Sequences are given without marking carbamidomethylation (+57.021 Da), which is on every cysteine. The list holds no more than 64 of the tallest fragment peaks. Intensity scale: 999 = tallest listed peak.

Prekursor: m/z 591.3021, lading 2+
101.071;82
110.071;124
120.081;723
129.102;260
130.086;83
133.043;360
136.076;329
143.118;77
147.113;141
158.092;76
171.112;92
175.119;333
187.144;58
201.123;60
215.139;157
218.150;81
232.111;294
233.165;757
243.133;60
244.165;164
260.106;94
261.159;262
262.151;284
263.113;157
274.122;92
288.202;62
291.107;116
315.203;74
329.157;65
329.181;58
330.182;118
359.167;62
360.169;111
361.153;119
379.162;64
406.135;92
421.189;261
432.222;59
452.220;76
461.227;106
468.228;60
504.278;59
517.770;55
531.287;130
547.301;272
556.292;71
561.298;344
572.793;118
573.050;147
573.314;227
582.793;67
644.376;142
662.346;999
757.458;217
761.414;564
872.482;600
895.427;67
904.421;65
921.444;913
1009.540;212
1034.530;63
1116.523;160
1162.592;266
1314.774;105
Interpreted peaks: 147.113 y1 +K | 218.150 y2 +A | 504.278 y5 +SAQ | 561.298 y6 +G | 662.346 y7 +T | 761.414 y8 +V | 921.444 y9 +C | 461.227 y9 2+ | 1034.530 y10 +L | 517.770 y10 2+ | 261.159 b2 +FL | 421.189 b3 +C | 129.102 y1-H2O | 130.086 y1-NH3 | 201.123 y2-NH3 | 329.181 y3-NH3 | 904.421 y9-NH3 | 452.220 y9-H2O 2+ | 233.165 a2 | 582.793 prec-NH3 2+ | 232.111 internal CV-CO | 260.106 internal CV | 274.122 internal LC | 361.153 internal CVT | 101.071 imm(Q) | 120.081 imm(F) | 133.043 imm(C(cam))
Peptide call: FLCVTGSAQAK (very strong, 99%)
Chemical formula: C51H84N14O16S
Monoisotopic mass: 1180.5910 Da
Precursor mass error: -1.2 ppm
Share of listed intensity explained: 56%
Bonds covered: 8 of 10
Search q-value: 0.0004
Observed mass: 1180.590 Da

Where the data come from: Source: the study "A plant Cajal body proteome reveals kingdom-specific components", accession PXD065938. Sample from Nicotiana benthamiana. Conditions of this sample: material: leaf nuclear fractions and isolated Cajal bodies; extract: fluorescence-activated sorted nuclei and particles, crosslink reversed; method: label-free, Orbitrap Exploris 480, top20 HCD; pooled peak list. Proteins were proteolysed with trypsin. Multiply charged fragments may be listed at their singly charged m/z, since the data were charge-deconvoluted.